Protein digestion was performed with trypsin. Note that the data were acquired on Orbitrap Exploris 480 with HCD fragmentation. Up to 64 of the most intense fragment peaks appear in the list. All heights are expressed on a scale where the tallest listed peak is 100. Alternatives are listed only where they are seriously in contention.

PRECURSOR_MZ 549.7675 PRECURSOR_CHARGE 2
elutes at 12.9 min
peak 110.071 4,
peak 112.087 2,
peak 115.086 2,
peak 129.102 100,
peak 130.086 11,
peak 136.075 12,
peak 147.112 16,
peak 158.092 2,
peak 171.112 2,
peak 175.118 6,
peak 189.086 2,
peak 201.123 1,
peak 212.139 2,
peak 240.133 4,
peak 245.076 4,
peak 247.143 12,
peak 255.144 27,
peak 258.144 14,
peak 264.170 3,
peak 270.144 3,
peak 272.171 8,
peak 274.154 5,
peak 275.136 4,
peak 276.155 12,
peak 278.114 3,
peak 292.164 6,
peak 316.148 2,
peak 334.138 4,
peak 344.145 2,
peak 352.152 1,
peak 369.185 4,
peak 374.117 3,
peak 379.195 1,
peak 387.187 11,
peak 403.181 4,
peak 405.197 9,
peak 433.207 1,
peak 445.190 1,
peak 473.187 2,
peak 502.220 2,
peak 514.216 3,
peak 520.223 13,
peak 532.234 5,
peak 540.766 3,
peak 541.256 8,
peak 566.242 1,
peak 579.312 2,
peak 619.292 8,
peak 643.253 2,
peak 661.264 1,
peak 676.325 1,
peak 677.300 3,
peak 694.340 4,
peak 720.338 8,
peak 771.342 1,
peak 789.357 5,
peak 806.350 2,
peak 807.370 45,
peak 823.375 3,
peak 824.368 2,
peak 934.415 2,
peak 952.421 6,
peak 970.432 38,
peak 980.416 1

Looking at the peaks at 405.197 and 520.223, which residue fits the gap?
The gap equals 115.026 and corresponds to aspartate (D), which has a residue mass of 115.027.

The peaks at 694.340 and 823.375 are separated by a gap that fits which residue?
The observed gap, 129.035, agrees with the residue mass of glutamate (E), 129.043.

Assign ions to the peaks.
y1-H2O: 129.102
y7: 807.370
y8: 970.432
y1: 147.112
y2-H2O: 258.144
y4: 520.223
Imm-Y: 136.075
y2: 276.155
y1-NH3: 130.086
y3-H2O: 387.187
y3: 405.197
p-NH3++: 541.256
y6: 720.338
y5: 619.292
b2: 292.164
b8: 952.421
b2-H2O: 274.154
y7-H2O: 789.357
internal DE: 245.076
b6: 694.340
b2-NH3: 275.136
internal STVD: 403.181
internal DEE: 374.117
b7: 823.375
a2: 264.170
p-H2O++: 540.766
b5: 579.312
internal ST: 189.086
b8-H2O: 934.415
internal VDE: 344.145
b7-NH3: 806.350
internal VDEE: 473.187
internal TVD: 316.148
b6-H2O: 676.325
internal TV: 201.123
internal TVDE: 445.190
b3: 379.195

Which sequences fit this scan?
KYSTVDEEK, 0.99

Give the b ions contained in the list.
b2, b3, b5, b6, b7 and b8.

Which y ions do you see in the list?
y1, y2, y3, y4, y5, y6, y7 and y8.

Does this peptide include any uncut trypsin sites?
The missed-cleavage count is 1, with no cut after K1.

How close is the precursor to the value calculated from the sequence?
The mass error is -3.3 ppm, as the calculated m/z is 549.7693.